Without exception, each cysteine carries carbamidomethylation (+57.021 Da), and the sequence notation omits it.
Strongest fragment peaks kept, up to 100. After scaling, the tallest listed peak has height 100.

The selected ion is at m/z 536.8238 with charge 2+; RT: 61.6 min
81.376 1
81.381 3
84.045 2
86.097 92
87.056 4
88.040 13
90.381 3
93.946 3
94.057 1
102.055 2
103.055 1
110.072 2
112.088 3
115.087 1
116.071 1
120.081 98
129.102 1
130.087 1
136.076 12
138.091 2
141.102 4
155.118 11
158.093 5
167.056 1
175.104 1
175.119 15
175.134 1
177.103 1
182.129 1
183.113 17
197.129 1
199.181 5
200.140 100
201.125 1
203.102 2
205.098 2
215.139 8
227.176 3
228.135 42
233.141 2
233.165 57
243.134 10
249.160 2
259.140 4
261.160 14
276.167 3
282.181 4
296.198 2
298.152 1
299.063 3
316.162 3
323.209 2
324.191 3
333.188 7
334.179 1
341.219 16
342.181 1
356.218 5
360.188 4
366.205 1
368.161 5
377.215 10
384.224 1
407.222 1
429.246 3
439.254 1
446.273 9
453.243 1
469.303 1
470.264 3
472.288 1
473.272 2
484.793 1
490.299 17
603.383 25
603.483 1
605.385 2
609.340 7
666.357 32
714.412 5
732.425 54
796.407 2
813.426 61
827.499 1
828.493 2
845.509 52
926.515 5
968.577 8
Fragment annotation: 175.119 y1 +R, 276.167 y2 +T, 377.215 y3 +T, 490.299 y4 +L, 603.383 y5 +I, 732.425 y6 +E, 845.509 y7 +I, 228.135 b2 +NL, 341.219 b3 +I, 470.264 b4 +E, 158.093 y1-NH3, 259.140 y2-NH3, 360.188 y3-NH3, 472.288 y4-H2O, 473.272 y4-NH3, 714.412 y6-H2O, 827.499 y7-H2O, 323.209 b3-H2O, 324.191 b3-NH3, 87.056 a1, 200.140 a2, 197.129 int LT-H2O, 199.181 int LI-CO, 203.102 int TT, 215.139 int LT, 227.176 int LI, 243.134 int IE, 356.218 int LIE, 469.303 int LIEI, 84.045 E-H2O immonium, 86.097 L/I immonium, 102.055 E immonium, 112.088 R-NH3 immonium
Possible identities:
#1 NLIEILTTR (99%)
Molecular formula: C47H85N13O15 | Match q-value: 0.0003 | Stretches of unproven order: N1-L2
Looks chimeric with: FLFGYLGTR/2 at m/z 537.29, with 261.160 b2, 333.188 y3, 446.273 y4, 609.340 y5, 666.357 y6, 813.426 y7, 926.515 y8

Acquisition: Digested with trypsin. Note that fragmentation was by HCD.